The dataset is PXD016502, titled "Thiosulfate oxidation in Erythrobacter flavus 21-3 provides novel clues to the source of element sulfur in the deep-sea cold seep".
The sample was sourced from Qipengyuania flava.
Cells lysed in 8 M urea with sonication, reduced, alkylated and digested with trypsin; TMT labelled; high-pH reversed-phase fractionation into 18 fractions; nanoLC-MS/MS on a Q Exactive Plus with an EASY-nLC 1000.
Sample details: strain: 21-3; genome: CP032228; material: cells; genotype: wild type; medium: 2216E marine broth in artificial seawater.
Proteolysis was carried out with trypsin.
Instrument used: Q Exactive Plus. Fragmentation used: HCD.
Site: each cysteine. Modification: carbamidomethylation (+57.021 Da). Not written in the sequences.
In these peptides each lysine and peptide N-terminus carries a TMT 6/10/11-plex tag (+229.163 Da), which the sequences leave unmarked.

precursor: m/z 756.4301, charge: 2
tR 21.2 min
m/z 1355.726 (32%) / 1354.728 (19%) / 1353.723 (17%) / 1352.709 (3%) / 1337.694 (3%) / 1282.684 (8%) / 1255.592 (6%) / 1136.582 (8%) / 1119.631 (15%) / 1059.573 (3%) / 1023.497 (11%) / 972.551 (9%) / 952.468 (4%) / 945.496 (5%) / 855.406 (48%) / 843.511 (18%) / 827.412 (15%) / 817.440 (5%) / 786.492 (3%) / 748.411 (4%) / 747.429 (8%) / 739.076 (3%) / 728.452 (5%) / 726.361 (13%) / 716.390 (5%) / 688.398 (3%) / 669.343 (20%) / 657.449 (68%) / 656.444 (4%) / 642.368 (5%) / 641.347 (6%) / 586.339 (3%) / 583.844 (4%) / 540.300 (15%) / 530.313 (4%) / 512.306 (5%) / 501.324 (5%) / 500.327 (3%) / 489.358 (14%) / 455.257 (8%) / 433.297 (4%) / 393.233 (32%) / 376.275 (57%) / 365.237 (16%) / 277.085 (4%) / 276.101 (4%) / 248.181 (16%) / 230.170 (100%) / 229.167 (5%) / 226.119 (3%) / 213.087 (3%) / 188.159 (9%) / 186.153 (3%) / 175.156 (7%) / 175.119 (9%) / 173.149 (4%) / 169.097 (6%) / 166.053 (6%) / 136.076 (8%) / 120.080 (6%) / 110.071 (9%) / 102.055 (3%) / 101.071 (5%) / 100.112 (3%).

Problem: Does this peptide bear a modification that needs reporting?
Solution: None.

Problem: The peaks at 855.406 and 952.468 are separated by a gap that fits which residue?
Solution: Difference 97.062, in line with proline (P) (residue mass 97.053).

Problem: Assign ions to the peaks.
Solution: 376.275 (y1 +K) | 489.358 (y2 +I) | 657.449 (y4 +PA) | 786.492 (y5 +E) | 843.511 (y6 +G) | 972.551 (y7 +E) | 1119.631 (y8 +F) | 393.233 (b1 +Y) | 540.300 (b2 +F) | 669.343 (b3 +E) | 726.361 (b4 +G) | 855.406 (b5 +E) | 952.468 (b6 +P) | 1023.497 (b7 +A) | 1136.582 (b8 +I) | 365.237 (a1) | 512.306 (a2) | 641.347 (a3) | 827.412 (a5) | 747.429 (prec-H2O++) | 169.097 (int PA) | 102.055 (E immonium) | 120.080 (F immonium) | 136.076 (Y immonium) | 230.170 (intact tag)

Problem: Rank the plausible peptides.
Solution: YFEGEPAIK [very strong]

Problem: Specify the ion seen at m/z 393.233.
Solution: m/z 393.233 is labelled b1, which refers to the first residue (Y), charge 1+.

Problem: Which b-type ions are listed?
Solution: b1, b2, b3, b4, b5, b6, b7 and b8.

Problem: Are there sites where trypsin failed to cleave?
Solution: No.